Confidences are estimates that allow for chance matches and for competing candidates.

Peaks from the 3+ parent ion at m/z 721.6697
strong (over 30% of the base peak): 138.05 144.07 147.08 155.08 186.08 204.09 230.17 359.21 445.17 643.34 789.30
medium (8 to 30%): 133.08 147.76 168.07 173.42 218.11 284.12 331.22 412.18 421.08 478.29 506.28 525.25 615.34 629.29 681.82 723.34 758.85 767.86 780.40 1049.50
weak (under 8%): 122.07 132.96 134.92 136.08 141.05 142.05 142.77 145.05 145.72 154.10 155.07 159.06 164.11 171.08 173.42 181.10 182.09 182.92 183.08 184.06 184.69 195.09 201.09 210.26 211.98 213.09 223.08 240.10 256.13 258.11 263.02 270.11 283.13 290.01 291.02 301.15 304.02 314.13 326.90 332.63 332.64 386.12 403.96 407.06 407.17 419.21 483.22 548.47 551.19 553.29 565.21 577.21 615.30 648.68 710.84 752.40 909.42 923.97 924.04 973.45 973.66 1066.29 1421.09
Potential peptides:
- (+229.16)-EFHHGPDPTDTAPGEQAQ, probability 99%
Modifications: a TMT 6/10/11-plex tag on the N-terminus | Formula: C90[13C]4H136N25[15N]O33 | Calculated mass: 2161.9868 Da | Precursor mass error: +0.2 ppm | Bonds covered: 11 of 17 | Protein: Endoplasmic reticulum resident protein 44 (ERP44, Q9BS26) | Taxon: Homo sapiens | Precursor neutral mass: 2161.987 Da | Termini: one end was not made by the enzyme
Matched peaks:
- y1, 147.08
- y2-NH3, 201.09
- y2, 218.11
- cleaved tag, 230.17
- int(GPD), 270.11
- int(PGE), 284.12
- int(DPT), 314.13
- a1, 331.22
- b1, 359.21
- int(HGPD), 407.17
- int(PGEQ), 412.18
- b5^2, 419.21
- a2, 478.29
- int(PGEQA), 483.22
- b2, 506.28
- b7^2, 525.25
- b9-H2O^2, 615.30
- a3, 615.34
- y6, 629.29
- b3, 643.34
- b10^2, 681.82
- b11-H2O^2, 723.34
- a4, 752.40
- b12-H2O^2, 758.85
- b12^2, 767.86
- b4, 780.40
- b15^2, 909.42
- b16^2, 973.45
- b7, 1049.50

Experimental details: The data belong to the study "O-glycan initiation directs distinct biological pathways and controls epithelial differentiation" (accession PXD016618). Material from Homo sapiens was analysed. Experimental condition: run type: fraction series; strain: HaCaT; material: keratinocyte cell line; extract: Jacalin lectin enriched desialylated O-glycopeptides; method: TMT10plex, Orbitrap Fusion, HCD/ETD; mixed conditions: wild type, GALNT1 knockout, GALNT2 knockout, GALNT3 knockout (three clones each); fraction: high pH fraction 8. Cleaved with trypsin.